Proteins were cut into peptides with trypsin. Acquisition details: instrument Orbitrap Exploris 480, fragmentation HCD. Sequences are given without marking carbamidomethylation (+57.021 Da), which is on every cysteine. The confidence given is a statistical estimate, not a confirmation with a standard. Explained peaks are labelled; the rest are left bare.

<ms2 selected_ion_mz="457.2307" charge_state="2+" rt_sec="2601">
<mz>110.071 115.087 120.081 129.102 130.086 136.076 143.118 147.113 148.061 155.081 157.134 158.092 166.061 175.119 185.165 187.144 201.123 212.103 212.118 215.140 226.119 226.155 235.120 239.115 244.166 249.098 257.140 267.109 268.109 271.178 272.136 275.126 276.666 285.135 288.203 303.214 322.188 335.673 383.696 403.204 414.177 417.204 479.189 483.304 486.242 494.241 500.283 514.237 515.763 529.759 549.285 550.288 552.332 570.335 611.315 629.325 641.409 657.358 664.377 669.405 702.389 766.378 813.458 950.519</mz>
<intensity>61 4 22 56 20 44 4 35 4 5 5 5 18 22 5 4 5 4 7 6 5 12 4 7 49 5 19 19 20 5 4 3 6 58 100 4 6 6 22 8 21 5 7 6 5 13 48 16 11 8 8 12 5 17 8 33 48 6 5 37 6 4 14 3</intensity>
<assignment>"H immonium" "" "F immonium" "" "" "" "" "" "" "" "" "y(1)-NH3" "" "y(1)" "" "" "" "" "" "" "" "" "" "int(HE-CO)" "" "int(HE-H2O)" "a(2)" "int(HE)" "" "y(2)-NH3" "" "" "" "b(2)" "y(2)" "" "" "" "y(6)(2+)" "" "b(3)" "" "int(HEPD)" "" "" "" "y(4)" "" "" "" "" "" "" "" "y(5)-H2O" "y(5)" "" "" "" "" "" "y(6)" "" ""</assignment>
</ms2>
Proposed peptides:
* FHEPDLR: 98%
Modifications: none | Molecular formula: C41H60N12O12 | Error: +1.6 ppm | Explained intensity: 45% | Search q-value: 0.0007 | Observed mass: 912.447 Da